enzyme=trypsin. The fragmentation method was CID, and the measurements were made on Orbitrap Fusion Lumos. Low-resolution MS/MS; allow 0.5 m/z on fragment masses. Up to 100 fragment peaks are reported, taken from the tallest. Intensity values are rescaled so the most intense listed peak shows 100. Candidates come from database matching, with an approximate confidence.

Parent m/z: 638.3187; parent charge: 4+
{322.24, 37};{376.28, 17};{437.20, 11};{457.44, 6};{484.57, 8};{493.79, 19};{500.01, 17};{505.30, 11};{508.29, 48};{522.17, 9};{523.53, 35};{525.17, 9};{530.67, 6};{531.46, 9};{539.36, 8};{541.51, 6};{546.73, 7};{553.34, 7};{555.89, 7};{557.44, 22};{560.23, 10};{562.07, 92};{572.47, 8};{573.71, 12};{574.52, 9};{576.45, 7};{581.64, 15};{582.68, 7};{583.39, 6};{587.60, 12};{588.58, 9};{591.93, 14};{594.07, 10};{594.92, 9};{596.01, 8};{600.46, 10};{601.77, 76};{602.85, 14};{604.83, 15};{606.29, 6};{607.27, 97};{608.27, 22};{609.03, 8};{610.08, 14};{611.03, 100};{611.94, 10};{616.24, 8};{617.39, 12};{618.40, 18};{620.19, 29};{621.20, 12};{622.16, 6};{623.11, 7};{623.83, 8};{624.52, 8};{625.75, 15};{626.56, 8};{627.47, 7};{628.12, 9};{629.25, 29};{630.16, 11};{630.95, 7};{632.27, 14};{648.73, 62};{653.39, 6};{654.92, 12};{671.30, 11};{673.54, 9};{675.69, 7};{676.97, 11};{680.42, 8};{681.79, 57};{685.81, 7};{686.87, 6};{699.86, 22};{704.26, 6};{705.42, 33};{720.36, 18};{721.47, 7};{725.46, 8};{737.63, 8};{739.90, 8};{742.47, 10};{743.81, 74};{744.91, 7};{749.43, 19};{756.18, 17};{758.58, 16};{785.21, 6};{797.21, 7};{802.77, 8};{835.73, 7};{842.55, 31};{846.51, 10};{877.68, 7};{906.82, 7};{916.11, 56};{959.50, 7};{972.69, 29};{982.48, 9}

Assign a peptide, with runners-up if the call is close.
[+229.1629]-C[+57.0215]AFMGSLAHGHVADFLVADFR
Assignment confidence: 99%

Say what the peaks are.
322.24 (y2) | 437.20 (y3) | 508.29 (y4) | 523.53 (b13+++) | 562.07 (b14+++) | 607.27 (y5) | 611.03 (b15+++) | 648.73 (b16+++ or y18+++) | 681.79 (b17+++) | 699.86 (b11++) | 705.42 (b18+++) | 720.36 (y6) | 721.47 (y6 isotope) | 742.47 (y13++) | 743.81 (b19+++) | 749.43 (b12++) | 842.55 (b14++) | 916.11 (b15++) | 972.69 (b16++) | 982.48 (y8)

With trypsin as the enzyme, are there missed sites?
Zero missed sites.

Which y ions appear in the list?
y2, y3, y4, y5, y6, y8 and y13.

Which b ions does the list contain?
b11, b12, b13, b14, b15, b16, b17, b18 and b19.

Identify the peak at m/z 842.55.
m/z 842.55 is b14++: the first 14 residues (CAFMGSLAHGHVAD), charge 2+.